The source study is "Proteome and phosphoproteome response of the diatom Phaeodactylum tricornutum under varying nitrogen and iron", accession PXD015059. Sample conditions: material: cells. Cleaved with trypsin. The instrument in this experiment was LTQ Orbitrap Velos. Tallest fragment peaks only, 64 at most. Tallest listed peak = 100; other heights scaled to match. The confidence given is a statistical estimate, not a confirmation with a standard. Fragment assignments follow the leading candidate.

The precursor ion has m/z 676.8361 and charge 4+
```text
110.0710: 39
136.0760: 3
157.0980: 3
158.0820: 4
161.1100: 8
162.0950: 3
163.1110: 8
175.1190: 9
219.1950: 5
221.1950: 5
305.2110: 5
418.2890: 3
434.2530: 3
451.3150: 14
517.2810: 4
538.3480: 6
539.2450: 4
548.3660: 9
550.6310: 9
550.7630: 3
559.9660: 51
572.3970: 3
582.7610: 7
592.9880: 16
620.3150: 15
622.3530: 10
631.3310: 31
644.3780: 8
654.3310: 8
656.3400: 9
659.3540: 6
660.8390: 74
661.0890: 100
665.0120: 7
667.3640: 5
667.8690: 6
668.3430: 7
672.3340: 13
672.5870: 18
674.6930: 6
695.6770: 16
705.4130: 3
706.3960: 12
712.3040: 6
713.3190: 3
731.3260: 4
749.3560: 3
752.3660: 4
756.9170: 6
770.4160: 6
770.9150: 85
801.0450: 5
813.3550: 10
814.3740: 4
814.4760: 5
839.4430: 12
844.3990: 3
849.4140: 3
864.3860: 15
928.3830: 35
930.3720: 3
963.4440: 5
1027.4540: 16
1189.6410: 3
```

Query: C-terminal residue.
Arginine [R].

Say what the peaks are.
| m/z | ion |
|---|---|
| 661.0890 | prec-CH4SO(4+) iso1 |
| 770.9150 | b(12)(2+) |
| 660.8390 | prec-CH4SO(4+) |
| 559.9660 | b(13)(3+) |
| 110.0710 | Imm-H |
| 928.3830 | y(8) |
| 631.3310 | b(15)(3+) |
| 672.5870 | prec-NH3(4+) |
| 1027.4540 | y(9) |
| 695.6770 | y(19)(3+) |
| 592.9880 | b(14)(3+) |
| 864.3860 | y(8)-CH4SO |
| 620.3150 | b(3) |
| 672.3340 | prec-H2O(4+) |
| 839.4430 | b(13)(2+) |
| 706.3960 | b(11)(2+) |
| 813.3550 | y(7) |
| 622.3530 | b(9)(2+) |
| 175.1190 | y(1) |
| 582.7610 | y(10)(2+) |
| 665.0120 | b(16)(3+) |
| 712.3040 | y(6) |
| 305.2110 | tag ion |
| 731.3260 | y(13)(2+) |
| 517.2810 | b(7)(2+) |
| 550.7630 | y(20)(4+) |
| 434.2530 | b(1) |
| 749.3560 | y(7)-CH4SO |

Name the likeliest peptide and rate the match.
[+304.2054]-EADGSLRPLPAQ[+0.9840]HVDTGM[+15.9949]GFER [0.98]